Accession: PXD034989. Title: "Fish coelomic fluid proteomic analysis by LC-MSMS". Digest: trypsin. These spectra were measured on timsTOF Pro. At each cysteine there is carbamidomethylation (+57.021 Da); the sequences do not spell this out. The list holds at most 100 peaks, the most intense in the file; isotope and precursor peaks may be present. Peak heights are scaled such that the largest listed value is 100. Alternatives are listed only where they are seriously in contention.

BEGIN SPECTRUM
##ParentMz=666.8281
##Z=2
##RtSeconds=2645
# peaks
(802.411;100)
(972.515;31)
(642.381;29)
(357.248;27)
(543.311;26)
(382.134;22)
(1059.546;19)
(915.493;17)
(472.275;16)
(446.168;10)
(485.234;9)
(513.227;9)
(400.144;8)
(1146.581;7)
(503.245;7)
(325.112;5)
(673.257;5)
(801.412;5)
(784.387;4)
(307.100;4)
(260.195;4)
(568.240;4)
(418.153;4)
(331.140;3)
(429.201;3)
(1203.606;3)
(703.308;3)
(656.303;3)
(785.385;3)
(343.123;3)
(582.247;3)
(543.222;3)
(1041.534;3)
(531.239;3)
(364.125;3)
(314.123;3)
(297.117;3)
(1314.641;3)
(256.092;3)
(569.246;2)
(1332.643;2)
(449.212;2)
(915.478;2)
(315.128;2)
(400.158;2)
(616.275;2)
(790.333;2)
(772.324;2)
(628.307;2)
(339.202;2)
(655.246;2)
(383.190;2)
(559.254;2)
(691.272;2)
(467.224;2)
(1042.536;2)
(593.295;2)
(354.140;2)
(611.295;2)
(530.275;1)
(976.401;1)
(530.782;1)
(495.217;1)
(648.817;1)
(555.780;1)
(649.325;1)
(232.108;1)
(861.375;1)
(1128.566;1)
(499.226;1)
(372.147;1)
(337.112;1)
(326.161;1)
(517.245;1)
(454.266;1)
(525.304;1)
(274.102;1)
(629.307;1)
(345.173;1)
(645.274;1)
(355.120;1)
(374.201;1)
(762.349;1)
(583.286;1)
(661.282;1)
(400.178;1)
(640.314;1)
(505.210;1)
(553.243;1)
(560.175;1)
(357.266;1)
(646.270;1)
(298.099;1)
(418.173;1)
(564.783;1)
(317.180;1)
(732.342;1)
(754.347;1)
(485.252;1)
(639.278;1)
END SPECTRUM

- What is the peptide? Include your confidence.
  EGSSGICVADPIK (confidence 0.99)

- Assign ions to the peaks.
  260.20 -> y2+, 357.25 -> y3+, 472.28 -> y4+, 543.31 -> y5+, 642.38 -> y6+, 802.41 -> y7+, 915.49 -> y8+, 972.52 -> y9+, 1059.55 -> y10+, 530.28 -> y10++, 1146.58 -> y11+, 1203.61 -> y12+, 274.10 -> b3+, 418.15 -> b5+, 531.24 -> b6+, 691.27 -> b7+, 790.33 -> b8+, 861.38 -> b9+, 976.40 -> b10+, 454.27 -> y4-H2O+, 525.30 -> y5-H2O+, 1041.53 -> y10-H2O+, 1128.57 -> y11-H2O+, 564.78 -> y11-H2O++, 593.30 -> y12-H2O++, 256.09 -> b3-H2O+, 343.12 -> b4-H2O+, 400.14 -> b5-H2O+, 513.23 -> b6-H2O+, 673.26 -> b7-H2O+, 772.32 -> b8-H2O+, 503.25 -> a6+, 1332.64 -> p+, 331.14 -> int GIC, 345.17 -> int SSGI, 383.19 -> int VADP, 418.17 -> int SGIC, 446.17 -> int CVAD, 1042.54 -> y10-H2O+ 13C

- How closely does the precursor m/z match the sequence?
  Expected m/z 666.8268; deviation +1.9 ppm.